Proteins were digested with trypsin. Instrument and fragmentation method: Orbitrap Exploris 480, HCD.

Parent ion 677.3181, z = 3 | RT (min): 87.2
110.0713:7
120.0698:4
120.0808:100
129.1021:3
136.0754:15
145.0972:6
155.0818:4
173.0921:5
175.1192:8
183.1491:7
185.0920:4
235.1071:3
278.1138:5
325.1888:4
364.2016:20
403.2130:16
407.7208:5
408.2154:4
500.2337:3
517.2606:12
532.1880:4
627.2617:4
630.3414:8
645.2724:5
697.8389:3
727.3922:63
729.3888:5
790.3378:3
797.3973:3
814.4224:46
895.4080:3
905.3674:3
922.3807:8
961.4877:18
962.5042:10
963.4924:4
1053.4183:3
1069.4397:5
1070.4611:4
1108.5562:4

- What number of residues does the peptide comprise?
  Number of residues: 17.

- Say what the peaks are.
  175.1192	y1 +R
403.2130	y3 +PM
517.2606	y4 +N
630.3414	y5 +L
727.3922	y6 +P
364.2016	y6++
814.4224	y7 +S
407.7208	y7++
961.4877	y8 +F
1108.5562	y9 +F
173.0921	b2 +AT
532.1880	b5 +EN(+0.98)D
645.2724	b6 +I
922.3807	b8 +YN
1069.4397	b9 +F
500.2337	y4-NH3
797.3973	y7-NH3
155.0818	b2-H2O
627.2617	b6-H2O
790.3378	b7-H2O
145.0972	a2
185.0920	internal SP
235.1071	internal FS
278.1138	internal YN
325.1888	internal PLN
120.0808	immonium F
136.0754	immonium Y

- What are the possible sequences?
  ATEN(+0.98)DIYNFFSPLNPMR
Estimated probability: 95%

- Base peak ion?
  What appears at m/z 120.0808 is immonium F, namely the immonium ion of phenylalanine.

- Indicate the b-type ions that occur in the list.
  b2, b5, b6, b8 and b9.

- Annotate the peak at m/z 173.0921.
  m/z 173.0921, ion b2, the first 2 residues (AT), charge 1+.